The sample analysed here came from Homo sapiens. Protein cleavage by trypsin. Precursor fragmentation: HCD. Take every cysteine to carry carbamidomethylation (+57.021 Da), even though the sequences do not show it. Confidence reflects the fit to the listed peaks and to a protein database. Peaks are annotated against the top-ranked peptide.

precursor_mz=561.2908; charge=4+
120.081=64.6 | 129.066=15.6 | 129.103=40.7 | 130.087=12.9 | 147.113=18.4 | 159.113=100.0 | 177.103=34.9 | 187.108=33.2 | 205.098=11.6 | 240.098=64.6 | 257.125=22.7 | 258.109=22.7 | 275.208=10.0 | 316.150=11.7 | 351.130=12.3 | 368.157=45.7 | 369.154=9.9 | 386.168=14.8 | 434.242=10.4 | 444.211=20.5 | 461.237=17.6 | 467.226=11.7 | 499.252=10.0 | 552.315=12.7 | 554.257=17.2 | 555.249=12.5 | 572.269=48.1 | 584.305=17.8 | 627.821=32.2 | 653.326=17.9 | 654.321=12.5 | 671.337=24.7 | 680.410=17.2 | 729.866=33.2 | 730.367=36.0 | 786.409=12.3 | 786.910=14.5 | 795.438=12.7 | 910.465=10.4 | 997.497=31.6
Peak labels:
* 147.113 = y(1) +K
* 275.208 = y(2) +K
* 552.315 = y(4) +NY
* 680.410 = y(5) +K
* 795.438 = y(6) +D
* 910.465 = y(7) +D
* 997.497 = y(8) +S
* 499.252 = y(8)++
* 584.305 = y(10)++ +GL
* 627.821 = y(11)++ +S
* 729.866 = y(13)++ +GF
* 786.409 = y(14)++ +I
* 187.108 = b(2) +SV
* 316.150 = b(3) +E
* 444.211 = b(4) +Q
* 572.269 = b(5) +Q
* 671.337 = b(6) +V
* 129.103 = y(1)-H2O
* 130.087 = y(1)-NH3
* 554.257 = b(5)-H2O
* 653.326 = b(6)-H2O
* 159.113 = a(2)
* 177.103 = internal-GF-CO
* 205.098 = internal-GF
* 240.098 = internal-EQ-H2O
* 257.125 = internal-QQ
* 258.109 = internal-EQ
* 368.157 = internal-EQQ-H2O
* 386.168 = internal-EQQ
* 120.081 = imm F
* 730.367 = y(13)++ 13C
* 786.910 = y(14)++ 13C
First choice: SVEQQVIGFSGLSDDKNYKK
Est. probability: 0.99
Matched intensity: 90%; Bonds covered: 15 of 19; Source protein: BAG family molecular chaperone regulator 5 (BAG5, Q9UL15); Residues: 22-41; Taxon: Homo sapiens; Neutral mass: 2241.134 Da; Order not shown by the fragments: S1-V2, G8-F9, G11-L12, N17-Y18